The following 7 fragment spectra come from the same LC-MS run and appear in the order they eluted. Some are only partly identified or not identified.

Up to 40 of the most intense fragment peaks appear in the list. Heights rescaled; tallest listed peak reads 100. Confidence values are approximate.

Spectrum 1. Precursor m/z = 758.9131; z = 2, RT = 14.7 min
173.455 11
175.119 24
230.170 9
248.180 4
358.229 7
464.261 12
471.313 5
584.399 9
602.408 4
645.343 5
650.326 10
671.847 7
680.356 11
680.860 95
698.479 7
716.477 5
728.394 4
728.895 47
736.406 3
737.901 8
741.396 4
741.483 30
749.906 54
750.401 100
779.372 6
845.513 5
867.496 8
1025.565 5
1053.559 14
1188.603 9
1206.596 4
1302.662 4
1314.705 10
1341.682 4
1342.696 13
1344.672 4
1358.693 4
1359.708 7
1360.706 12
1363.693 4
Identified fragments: y1 = 175.12, y4 = 464.26, y6 = 650.33, y7 = 779.37, b3 = 867.50, b5 = 1053.56, b8 = 1342.70, a5 = 1025.57, a8 = 1314.71, p-H2O^2 = 749.91, p-NH3^2 = 750.40, cleaved tag = 230.17
First choice: (tmt)-K(tmt)EEGEAFAR with a sodium ion in place of a proton (+21.982 Da) (unlocalised) (highly likely)
Organism: Homo sapiens

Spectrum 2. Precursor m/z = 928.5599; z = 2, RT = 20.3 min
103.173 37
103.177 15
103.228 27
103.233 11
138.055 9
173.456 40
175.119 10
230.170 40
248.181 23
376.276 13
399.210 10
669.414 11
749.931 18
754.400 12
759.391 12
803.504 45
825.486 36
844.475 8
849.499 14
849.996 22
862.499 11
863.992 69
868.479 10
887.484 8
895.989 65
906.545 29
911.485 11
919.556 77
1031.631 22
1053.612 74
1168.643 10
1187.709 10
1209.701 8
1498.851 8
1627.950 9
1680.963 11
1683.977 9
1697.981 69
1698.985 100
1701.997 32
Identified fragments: none
First choice: not identified

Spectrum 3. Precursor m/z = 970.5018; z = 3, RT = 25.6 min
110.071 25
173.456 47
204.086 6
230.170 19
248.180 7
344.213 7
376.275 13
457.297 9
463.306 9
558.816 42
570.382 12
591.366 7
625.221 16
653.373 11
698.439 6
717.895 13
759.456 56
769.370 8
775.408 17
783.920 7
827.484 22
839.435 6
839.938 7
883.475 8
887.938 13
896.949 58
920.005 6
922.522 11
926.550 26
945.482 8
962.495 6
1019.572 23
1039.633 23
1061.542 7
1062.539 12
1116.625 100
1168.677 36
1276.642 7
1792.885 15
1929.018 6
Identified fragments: y1 = 376.28, y2 = 463.31, y3 = 591.37, y5 = 759.46, y6 = 922.52, y7 = 1019.57, y8 = 1116.63, y8^2 = 558.82, b1 = 344.21, b2 = 457.30, b3 = 570.38, b5 = 698.44, b6 = 827.48, b7 = 926.55, b8 = 1039.63, b9 = 1168.68, b10^2 = 653.37, b11^2 = 717.90, b12^2 = 775.41, b13^2 = 839.44, b14 = 1792.89, b14^2 = 896.95, b15^2 = 945.48, b14-H2O^2 = 887.94, H immonium = 110.07, cleaved tag = 230.17, b13^2 isotope = 839.94
First choice: (tmt)-NILGAEVIEHEDQDPPYPAQSK(tmt) as its M+1 isotope (highly likely)
Chemical formula: C123[13C]8H204N30[15N]2O42 | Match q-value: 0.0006 | Organism: Homo sapiens

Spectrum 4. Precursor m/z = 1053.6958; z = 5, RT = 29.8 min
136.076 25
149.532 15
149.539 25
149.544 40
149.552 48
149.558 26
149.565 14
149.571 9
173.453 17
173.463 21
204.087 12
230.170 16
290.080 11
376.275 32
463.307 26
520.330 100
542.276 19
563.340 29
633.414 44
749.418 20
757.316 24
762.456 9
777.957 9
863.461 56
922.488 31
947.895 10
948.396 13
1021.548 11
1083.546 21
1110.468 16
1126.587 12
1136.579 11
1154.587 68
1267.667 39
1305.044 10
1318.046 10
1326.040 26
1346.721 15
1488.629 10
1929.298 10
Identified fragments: y1 = 376.28, y2 = 463.31, y3 = 520.33, y4 = 633.41, y5 = 762.46, y6 = 922.49, y7 = 1021.55, y8 = 1136.58, y10 = 1346.72, b3 = 563.34, b4 = 749.42, b5 = 863.46, b7 = 1083.55, b8 = 1154.59, b9 = 1267.67, a8 = 1126.59, C(cam)E internal = 290.08, PQTWED internal = 757.32, Y immonium = 136.08, cleaved tag = 230.17
First choice: (tmt)-GYIWNYGAIPQTWEDPGHNDK(tmt)HTGC(cam)C(cam)GDNDPIDVC(cam)EIGSK(tmt) as its M+1 isotope (about even); alternatively (tmt)-GYIWNYGAIPQTWEDPGHNDK(tmt)HTGC(cam)C(cam)GDN(deam)DPIDVC(cam)EIGSK(tmt) (less likely); alternatively (tmt)-GYIWNYGAIPQTWEDPGHN(deam)DK(tmt)HTGC(cam)C(cam)GDNDPIDVC(cam)EIGSK(tmt) (less likely)

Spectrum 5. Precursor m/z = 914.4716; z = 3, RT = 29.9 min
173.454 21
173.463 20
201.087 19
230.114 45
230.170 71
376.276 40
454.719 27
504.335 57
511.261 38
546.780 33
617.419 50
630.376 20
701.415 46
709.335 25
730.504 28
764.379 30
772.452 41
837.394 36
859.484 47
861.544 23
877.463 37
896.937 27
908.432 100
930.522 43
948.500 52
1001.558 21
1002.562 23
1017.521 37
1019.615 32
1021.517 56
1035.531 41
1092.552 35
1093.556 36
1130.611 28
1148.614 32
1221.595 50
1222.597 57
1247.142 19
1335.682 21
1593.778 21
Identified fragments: y1 = 376.28, y2 = 504.34, y3 = 617.42, y4 = 730.50, y5 = 861.54, y7 = 1019.62, b5 = 764.38, b6 = 877.46, b7 = 948.50, b8 = 1035.53, b9 = 1148.61, b8-H2O = 1017.52, b9-H2O = 1130.61, ASA internal = 230.11, cleaved tag = 230.17
First choice: (tmt)-QGEYGLASIC(cam)N(deam)GGGGASAMLIQK(tmt) (highly likely)
Chemical formula: C111[13C]8H195N29[15N]2O38S2 | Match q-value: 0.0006 | Organism: Homo sapiens

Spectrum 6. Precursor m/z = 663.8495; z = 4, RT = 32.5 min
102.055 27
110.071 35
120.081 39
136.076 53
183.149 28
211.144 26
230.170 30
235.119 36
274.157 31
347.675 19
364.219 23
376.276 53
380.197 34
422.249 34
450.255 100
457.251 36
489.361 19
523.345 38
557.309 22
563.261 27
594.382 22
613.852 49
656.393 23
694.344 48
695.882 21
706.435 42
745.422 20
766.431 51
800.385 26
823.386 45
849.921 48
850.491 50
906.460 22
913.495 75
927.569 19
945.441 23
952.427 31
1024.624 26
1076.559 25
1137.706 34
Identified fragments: y4 = 563.26, y9^2 = 695.88, y10^2 = 745.42, y12^2 = 850.49, b2 = 450.26, b4 = 694.34, b5 = 823.39, b6 = 952.43, E immonium = 102.06, H immonium = 110.07, F immonium = 120.08, Y immonium = 136.08, cleaved tag = 230.17
First choice: (tmt)-YGPM(ox)EEPLVIEK(tmt)DLPHYF as its M+1 isotope (highly likely)
Chemical formula: C119[13C]8H189N23[15N]2O34S | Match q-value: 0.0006 | Organism: Homo sapiens

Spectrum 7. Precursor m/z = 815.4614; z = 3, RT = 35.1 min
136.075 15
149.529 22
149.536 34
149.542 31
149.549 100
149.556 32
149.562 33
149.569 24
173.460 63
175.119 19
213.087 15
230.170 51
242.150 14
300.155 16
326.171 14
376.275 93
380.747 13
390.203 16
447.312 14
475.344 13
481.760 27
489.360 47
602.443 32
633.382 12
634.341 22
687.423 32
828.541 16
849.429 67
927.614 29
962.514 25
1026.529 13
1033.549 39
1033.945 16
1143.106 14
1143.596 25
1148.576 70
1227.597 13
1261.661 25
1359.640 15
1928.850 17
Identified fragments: y1 = 376.28, y2 = 489.36, y3 = 602.44, y6 = 927.61, b3 = 634.34, b5 = 849.43, b6 = 962.51, b7 = 1033.55, b8 = 1148.58, b9 = 1261.66, LAD internal = 300.16, LPD internal = 326.17, cleaved tag = 230.17
First choice: (tmt)-Q(deam)FQSQLADLQQLPDILK(tmt) (about even); alternatively (tmt)-QFQ(deam)SQLADLQQLPDILK(tmt) (about even)
Positional isomers that this scan does not fully resolve.
Organism: Homo sapiens

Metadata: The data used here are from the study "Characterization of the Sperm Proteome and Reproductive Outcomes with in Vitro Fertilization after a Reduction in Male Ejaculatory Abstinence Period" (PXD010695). Source organism: Homo sapiens. Sample details: material: sperm from semen; clinical group: normal. Enzymatic digestion was performed using trypsin. Instrument: Orbitrap Fusion; fragmentation: HCD.